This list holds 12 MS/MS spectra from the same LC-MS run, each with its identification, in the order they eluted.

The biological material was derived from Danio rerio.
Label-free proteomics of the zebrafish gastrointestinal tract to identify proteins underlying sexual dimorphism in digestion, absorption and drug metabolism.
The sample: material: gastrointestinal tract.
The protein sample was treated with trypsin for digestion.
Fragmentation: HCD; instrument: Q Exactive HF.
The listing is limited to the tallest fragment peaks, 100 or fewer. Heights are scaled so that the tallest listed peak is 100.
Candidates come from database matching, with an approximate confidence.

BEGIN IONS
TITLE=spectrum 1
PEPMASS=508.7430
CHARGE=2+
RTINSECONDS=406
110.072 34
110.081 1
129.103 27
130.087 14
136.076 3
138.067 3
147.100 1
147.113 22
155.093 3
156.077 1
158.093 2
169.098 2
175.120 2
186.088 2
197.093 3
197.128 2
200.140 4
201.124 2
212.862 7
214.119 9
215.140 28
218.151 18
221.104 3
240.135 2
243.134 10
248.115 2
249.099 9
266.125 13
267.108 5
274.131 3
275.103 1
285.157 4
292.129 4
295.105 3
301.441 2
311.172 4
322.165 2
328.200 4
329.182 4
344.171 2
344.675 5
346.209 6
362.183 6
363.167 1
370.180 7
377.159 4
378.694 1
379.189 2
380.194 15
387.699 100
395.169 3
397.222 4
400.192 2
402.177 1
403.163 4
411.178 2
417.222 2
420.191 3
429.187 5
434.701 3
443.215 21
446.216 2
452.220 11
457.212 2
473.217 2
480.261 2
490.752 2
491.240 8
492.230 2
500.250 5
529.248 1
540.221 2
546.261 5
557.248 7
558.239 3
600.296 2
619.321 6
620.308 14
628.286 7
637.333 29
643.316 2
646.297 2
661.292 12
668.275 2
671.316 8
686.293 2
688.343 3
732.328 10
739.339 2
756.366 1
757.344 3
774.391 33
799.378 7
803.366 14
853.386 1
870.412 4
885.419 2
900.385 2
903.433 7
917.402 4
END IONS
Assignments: y1 = 175.120, y3 = 417.222, y4 = 546.261, y5 = 661.292, y6 = 732.328, y7 = 803.366, y8 = 917.402, b2 = 214.119, b3 = 285.157, y1-17 = 158.093, y3-17 = 400.192, y8-17 = 900.385, b2-17 = 197.093
Proposed peptide: VNAADENQR [90%]
Mods: none
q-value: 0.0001
Order taken from the database: N7-Q8
Apparently also in the isolation window: LEHQYQAK (2+), giving y1 = 147.113, y2 = 218.151, b2 = 243.134, y3 = 346.209, b3 = 380.194, y5 = 637.333, b5 = 671.316, y6 = 774.391, b6 = 799.378, b7 = 870.412, y7 = 903.433

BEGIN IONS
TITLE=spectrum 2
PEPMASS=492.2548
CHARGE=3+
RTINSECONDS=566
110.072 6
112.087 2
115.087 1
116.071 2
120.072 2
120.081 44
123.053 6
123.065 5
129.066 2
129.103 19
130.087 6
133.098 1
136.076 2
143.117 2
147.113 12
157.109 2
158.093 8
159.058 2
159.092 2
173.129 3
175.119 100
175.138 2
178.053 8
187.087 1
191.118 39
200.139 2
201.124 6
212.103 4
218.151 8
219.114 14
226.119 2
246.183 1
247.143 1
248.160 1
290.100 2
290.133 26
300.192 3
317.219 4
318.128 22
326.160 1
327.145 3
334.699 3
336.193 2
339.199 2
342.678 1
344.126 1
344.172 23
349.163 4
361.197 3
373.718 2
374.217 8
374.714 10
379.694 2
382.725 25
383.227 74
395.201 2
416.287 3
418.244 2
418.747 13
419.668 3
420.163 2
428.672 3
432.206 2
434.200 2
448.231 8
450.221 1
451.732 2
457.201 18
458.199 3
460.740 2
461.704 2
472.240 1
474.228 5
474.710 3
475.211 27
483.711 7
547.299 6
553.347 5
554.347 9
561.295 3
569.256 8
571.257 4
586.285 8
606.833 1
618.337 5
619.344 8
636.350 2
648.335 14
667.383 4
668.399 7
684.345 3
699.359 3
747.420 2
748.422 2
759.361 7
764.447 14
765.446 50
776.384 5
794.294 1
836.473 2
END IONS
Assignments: y1 = 147.113, y2 = 218.151, y5 = 561.295, y6 = 648.335, y7 = 776.384, b4 = 472.240, b5 = 586.285, b6 = 699.359, y1-18 = 129.103, y1-17 = 130.087, y2-18 = 200.139, y2-17 = 201.124, y7-17 = 759.361, y7-18^2 = 379.694, b2-18 = 226.119, b3-18 = 339.199, b5-17 = 569.256
Proposed peptide: DKIDNIQSSQQAK [90%]
Mods: none
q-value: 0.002
Order taken from the database: D1-D4, S9-Q11

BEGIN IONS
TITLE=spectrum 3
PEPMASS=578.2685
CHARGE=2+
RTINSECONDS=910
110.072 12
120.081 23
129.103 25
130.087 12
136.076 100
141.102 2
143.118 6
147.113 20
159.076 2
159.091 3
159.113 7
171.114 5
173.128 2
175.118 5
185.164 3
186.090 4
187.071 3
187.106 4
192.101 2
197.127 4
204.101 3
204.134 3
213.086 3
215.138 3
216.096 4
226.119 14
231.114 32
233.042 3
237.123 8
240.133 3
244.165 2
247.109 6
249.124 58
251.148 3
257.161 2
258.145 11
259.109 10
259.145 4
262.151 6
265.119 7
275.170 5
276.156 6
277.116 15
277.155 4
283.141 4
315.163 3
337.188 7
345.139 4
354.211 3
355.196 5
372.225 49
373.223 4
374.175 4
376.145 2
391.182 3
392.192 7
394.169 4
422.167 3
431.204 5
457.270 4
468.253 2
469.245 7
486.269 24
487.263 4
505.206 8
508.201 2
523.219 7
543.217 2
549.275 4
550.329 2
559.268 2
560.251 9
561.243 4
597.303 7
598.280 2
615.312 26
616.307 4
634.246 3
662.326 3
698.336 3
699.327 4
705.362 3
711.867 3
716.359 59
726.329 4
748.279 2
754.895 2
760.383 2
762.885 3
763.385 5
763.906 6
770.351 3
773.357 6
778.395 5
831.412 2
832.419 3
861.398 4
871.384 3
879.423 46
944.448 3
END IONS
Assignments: y1 = 147.113, y2 = 275.170, y3 = 372.225, y4 = 486.269, y5 = 615.312, y6 = 716.359, y7 = 879.423, b2 = 277.116, y1-18 = 129.103, y1-17 = 130.087, y2-18 = 257.161, y2-17 = 258.145, y3-17 = 355.196, y4-17 = 469.245, y5-18 = 597.303, y5-17 = 598.280, y6-17 = 699.327, b2-18 = 259.109, b3-18 = 422.167, b4-18 = 523.219, a2 = 249.124, int. PQ = 226.119, int. YT-28 = 237.123, int. YT-18 = 247.109, int. YT = 265.119, int. TEN = 345.139, int. YTEN = 508.201, imm. F = 120.081, imm. Y = 136.076
Proposed peptide: EFYTENPQK [99%]
Mods: none
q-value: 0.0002
Order taken from the database: E1-F2

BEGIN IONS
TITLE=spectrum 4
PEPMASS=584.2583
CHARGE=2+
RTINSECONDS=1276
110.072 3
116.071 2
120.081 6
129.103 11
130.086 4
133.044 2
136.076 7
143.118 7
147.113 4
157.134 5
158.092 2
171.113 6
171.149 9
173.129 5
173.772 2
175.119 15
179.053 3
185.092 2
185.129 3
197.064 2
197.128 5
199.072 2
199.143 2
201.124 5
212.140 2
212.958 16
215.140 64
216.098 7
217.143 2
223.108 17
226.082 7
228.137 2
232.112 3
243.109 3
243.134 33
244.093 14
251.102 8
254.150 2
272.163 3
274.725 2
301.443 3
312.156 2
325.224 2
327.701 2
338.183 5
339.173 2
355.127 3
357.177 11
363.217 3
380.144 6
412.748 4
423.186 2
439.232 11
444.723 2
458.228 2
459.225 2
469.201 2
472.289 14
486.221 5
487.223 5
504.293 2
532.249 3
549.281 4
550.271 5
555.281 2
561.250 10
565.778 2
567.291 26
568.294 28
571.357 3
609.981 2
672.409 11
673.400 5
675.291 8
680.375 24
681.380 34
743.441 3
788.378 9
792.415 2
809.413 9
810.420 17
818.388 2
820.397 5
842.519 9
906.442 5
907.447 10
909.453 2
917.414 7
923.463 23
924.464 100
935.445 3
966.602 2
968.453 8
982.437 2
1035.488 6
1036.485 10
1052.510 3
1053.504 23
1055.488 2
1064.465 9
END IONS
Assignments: y1 = 175.119, y4 = 561.250, y5 = 675.291, y6 = 788.378, y7 = 917.414, b2 = 251.102, b3 = 380.144, y1-17 = 158.092, a2 = 223.108, imm. C(cam) = 133.044, imm. Y = 136.076
Proposed peptide: SYELNPEC(+57.02)R [90%]
Mods: carbamidomethylation on C8
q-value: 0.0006
Order taken from the database: S1-Y2, P6-C8

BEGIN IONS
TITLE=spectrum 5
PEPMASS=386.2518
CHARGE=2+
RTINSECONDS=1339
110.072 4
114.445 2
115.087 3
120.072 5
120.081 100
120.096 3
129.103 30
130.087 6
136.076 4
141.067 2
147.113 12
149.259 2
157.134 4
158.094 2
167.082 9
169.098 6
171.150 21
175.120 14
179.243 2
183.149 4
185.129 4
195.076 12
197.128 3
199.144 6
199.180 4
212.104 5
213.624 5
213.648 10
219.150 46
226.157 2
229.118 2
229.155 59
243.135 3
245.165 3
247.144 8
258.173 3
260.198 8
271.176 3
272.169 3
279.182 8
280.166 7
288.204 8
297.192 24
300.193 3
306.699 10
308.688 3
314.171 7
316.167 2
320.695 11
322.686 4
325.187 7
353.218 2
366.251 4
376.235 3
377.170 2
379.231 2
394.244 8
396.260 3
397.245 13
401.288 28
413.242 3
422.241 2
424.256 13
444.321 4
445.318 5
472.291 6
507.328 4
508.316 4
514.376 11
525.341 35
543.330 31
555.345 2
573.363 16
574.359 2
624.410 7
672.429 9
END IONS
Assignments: y1 = 147.113, y2 = 260.198, y4 = 444.321, y5 = 573.363, y6 = 672.429, b2 = 199.144, y1-18 = 129.103, y1-17 = 130.087, y5-18 = 555.345, a2 = 171.150, a3 = 300.193
Proposed peptide: VVEIAIK [90%]
Mods: none
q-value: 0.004
Order taken from the database: I4-A5

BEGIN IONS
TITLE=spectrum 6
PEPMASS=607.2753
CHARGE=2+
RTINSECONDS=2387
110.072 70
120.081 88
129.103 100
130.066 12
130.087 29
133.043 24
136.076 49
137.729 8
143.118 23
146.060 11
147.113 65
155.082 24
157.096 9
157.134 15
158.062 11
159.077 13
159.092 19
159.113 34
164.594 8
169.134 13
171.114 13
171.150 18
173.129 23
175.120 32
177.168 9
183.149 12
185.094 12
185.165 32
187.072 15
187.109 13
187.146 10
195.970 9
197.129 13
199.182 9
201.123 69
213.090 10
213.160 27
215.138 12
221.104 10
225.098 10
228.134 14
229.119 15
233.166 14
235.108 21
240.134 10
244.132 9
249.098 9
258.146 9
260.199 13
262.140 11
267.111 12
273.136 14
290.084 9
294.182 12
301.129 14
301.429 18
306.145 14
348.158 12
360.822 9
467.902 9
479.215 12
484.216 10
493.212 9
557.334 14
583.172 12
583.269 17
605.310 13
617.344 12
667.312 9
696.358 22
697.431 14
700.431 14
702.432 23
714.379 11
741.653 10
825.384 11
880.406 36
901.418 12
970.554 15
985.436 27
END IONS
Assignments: y1 = 147.113, y2 = 262.140, y5 = 583.269, y6 = 696.358, y7 = 825.384, y8 = 985.436, y8^2 = 493.212, b2 = 229.119, y1-18 = 129.103, y1-17 = 130.087, y2-18 = 244.132, y8-18^2 = 484.216, a2 = 201.123, imm. C(cam) = 133.043, imm. Y = 136.076
Proposed peptide: DLC(+57.02)EITGYDK [99%]
Mods: carbamidomethylation on C3
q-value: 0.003
Order taken from the database: D1-L2, T6-Y8

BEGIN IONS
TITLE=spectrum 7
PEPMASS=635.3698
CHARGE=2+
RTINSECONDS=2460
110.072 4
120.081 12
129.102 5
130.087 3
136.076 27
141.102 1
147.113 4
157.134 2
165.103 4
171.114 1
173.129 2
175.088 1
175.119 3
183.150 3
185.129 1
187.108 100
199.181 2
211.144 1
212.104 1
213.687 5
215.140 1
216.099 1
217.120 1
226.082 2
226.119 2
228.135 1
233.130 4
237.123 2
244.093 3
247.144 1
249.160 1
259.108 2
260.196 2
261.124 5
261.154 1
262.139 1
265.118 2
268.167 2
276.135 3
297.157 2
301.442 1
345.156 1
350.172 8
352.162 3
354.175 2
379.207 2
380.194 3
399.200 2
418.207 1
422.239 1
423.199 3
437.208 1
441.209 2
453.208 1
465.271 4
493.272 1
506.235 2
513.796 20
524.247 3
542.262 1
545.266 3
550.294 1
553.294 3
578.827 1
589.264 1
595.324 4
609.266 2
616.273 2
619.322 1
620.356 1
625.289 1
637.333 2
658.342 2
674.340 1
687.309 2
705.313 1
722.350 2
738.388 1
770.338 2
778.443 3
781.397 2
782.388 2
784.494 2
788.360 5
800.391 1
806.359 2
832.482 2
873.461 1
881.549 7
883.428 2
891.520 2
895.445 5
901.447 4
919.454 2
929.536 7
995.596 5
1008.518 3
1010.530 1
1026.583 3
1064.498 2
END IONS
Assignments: y1 = 147.113, y4 = 422.239, y8 = 778.443, y9 = 891.520, y12^2 = 578.827, b2 = 185.129, b4 = 379.207, y1-18 = 129.102, y1-17 = 130.087, a2 = 157.134, imm. H = 110.072, imm. F = 120.081
Proposed peptide: IAGHLASVVGFAK [90%]
Mods: none
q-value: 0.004
Order taken from the database: G3-H4, A6-V9, G10-A12

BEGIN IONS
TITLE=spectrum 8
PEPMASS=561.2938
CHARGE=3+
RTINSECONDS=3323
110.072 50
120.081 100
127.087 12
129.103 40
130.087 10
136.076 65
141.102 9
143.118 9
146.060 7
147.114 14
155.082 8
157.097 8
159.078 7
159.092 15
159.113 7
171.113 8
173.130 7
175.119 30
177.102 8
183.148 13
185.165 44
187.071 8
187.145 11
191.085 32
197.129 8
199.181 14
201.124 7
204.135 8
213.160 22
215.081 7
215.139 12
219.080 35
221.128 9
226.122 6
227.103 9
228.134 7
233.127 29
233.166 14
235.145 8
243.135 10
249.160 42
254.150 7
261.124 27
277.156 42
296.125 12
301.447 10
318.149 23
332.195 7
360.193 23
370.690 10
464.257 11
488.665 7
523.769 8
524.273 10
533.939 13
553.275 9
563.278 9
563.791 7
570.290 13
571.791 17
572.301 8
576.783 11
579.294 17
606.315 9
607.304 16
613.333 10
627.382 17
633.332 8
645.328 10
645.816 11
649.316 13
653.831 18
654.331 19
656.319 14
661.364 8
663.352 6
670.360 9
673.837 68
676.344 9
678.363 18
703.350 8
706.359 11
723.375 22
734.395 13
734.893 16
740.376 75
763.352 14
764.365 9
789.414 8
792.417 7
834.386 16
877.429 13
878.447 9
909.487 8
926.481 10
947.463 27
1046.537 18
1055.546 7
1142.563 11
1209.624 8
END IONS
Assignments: y1 = 175.119, y5 = 649.316, y6 = 763.352, y7 = 834.386, y8 = 947.463, y9 = 1046.537, y9^2 = 523.769, y10 = 1209.624, y11^2 = 653.831, b2 = 277.156, y11-17^2 = 645.328, a2 = 249.160, int. YVP = 360.193, imm. H = 110.072, imm. Y = 136.076, y11^2 iso1 = 654.331
Proposed peptide: IYVPYVIANHYSSR [99%]
Mods: none
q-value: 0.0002
Order taken from the database: I1-Y2, H10-S13

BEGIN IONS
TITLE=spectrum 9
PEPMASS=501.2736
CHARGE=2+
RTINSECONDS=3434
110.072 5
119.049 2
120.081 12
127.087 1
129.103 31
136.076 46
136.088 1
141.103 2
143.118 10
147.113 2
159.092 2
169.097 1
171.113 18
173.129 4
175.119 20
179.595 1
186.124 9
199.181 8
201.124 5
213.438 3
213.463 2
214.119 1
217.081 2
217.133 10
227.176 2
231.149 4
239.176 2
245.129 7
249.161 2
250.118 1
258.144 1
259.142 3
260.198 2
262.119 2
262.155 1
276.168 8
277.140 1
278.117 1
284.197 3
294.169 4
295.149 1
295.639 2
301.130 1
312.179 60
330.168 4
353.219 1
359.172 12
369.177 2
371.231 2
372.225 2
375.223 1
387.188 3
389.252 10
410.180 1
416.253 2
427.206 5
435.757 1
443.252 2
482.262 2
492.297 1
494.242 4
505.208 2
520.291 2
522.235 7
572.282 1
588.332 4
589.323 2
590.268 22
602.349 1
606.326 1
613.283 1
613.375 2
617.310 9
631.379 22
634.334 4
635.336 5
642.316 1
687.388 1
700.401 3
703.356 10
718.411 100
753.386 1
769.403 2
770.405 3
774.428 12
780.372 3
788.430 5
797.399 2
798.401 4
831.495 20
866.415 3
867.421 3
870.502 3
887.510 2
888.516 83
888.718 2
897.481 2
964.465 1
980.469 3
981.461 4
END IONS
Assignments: y1 = 147.113, y2 = 260.198, y3 = 375.223, y5 = 602.349, y6 = 788.430, y7 = 887.510, b2 = 214.119, y1-18 = 129.103, a2 = 186.124, imm. W = 159.092
Proposed peptide: NVWNIDLK [90%]
Mods: none
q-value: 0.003
Order taken from the database: N4-I5
Apparently also in the isolation window: KFPFNYIYDHR (3+), giving y1 = 175.119, y2 = 312.179, y3 = 427.206, b4 = 520.291, y4 = 590.268, b5 = 634.334, y5 = 703.356, b6 = 797.399, y6 = 866.415

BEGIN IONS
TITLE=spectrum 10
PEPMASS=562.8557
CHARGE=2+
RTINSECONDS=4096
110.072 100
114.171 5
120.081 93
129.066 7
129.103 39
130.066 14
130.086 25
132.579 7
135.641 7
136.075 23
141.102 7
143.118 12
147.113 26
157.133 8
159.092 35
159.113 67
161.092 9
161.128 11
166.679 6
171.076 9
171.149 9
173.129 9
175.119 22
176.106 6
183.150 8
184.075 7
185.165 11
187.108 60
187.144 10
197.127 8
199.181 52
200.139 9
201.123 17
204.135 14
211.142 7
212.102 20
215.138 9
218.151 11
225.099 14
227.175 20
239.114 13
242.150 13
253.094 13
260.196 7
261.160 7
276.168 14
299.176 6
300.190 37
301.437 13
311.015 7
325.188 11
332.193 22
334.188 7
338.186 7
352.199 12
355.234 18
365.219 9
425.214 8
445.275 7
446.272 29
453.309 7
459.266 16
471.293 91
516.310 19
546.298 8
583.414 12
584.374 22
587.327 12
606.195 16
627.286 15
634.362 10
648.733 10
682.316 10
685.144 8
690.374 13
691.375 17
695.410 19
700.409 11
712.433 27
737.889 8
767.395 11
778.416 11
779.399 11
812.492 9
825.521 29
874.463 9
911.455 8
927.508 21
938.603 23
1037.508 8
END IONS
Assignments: y1 = 147.113, y2 = 260.196, y4 = 471.293, y5 = 584.374, y6 = 712.433, y7 = 825.521, y8 = 938.603, b2 = 187.108, b3 = 300.190, y1-18 = 129.103, y1-17 = 130.086, y6-17 = 695.410, a2 = 159.113, int. IPN = 325.188, int. LLQ = 355.234
Proposed peptide: SVLLQIPNLK [99%]
Mods: none
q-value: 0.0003
Order taken from the database: S1-V2, P7-N8
Apparently also in the isolation window: HSLSQEENGSVAIGAGK (3+), giving y2 = 204.135, b2 = 225.099, y4 = 332.193, b4 = 425.214, y5 = 445.275, y6 = 516.310, b6 = 682.316

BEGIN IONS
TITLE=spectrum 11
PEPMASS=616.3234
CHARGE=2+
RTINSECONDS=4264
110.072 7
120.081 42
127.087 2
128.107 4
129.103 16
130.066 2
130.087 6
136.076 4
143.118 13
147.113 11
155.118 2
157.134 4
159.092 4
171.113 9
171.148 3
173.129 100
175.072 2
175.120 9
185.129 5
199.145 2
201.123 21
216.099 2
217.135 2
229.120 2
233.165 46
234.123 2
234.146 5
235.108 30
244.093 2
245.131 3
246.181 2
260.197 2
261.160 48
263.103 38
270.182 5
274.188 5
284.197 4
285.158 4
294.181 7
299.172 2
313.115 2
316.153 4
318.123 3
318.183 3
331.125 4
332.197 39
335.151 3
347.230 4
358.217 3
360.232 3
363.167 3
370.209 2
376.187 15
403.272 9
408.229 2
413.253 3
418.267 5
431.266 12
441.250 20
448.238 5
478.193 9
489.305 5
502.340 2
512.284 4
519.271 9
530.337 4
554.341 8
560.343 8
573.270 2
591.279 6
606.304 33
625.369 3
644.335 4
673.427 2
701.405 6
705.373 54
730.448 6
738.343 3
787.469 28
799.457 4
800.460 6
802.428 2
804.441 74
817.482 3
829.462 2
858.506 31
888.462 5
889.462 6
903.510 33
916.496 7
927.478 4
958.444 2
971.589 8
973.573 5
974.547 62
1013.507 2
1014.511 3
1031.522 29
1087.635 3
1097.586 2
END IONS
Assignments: y1 = 147.113, y2 = 294.181, y3 = 441.250, y4 = 554.341, y5 = 701.405, y6 = 829.462, y7 = 916.496, y8 = 1031.522, b2 = 201.123, b3 = 316.153, y1-18 = 129.103, y1-17 = 130.087, y8-18 = 1013.507, a2 = 173.129, int. DSQ-18 = 313.115, int. DSQ = 331.125, int. SQF = 363.167, int. FLF = 408.229, int. DSQF = 478.193, imm. F = 120.081
Proposed peptide: TVDSQFLFFK [99%]
Mods: none
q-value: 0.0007
Order taken from the database: T1-V2

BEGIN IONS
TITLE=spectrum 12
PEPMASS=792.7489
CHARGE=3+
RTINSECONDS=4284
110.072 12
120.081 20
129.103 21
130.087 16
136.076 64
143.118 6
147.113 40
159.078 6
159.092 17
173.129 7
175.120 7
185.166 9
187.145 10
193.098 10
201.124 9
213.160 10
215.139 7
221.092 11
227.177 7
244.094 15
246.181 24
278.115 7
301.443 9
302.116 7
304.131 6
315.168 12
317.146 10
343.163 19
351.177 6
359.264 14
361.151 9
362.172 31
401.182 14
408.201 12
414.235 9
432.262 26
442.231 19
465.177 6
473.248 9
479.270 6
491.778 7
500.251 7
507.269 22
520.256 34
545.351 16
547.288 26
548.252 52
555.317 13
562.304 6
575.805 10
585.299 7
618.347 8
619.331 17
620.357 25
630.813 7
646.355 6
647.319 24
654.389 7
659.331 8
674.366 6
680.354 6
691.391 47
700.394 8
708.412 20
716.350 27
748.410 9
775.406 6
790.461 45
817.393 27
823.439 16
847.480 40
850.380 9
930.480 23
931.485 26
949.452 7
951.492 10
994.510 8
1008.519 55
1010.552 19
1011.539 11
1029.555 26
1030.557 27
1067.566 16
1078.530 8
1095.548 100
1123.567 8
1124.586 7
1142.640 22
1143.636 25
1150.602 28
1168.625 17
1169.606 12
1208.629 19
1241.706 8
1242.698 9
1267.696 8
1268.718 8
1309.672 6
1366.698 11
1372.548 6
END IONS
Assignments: y1 = 147.113, y2 = 246.181, y3 = 359.264, y4 = 545.351, y5 = 708.412, y6 = 823.439, y7 = 951.492, y8 = 1008.519, y9 = 1095.548, y10 = 1208.629, y11 = 1309.672, y12 = 1366.698, b3 = 351.177, b4 = 408.201, b5 = 507.269, b6 = 620.357, b7 = 691.391, b8 = 790.461, b9 = 847.480, b10 = 1010.552, b11 = 1067.566, b12 = 1168.625, y1-18 = 129.103, y1-17 = 130.087, y9-17 = 1078.530, b7-17 = 674.366, b12-18 = 1150.602, b12-18^2 = 575.805, a5 = 479.270, int. GT = 159.078, int. LS-28 = 173.129, int. VL-28 = 185.166, int. TL-28 = 187.145, int. GY-28 = 193.098, int. LS = 201.124, int. VL = 213.160, int. TL = 215.139, int. GY = 221.092, int. QD = 244.094, int. GYG = 278.115, int. DYW = 465.177, int. YWLV = 562.304, imm. H = 110.072, imm. Y = 136.076, imm. W = 159.092
Proposed peptide: VNHGVLAVGYGTLSGQDYWLVK [99%]
Mods: none
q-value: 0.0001
Order taken from the database: V1-H3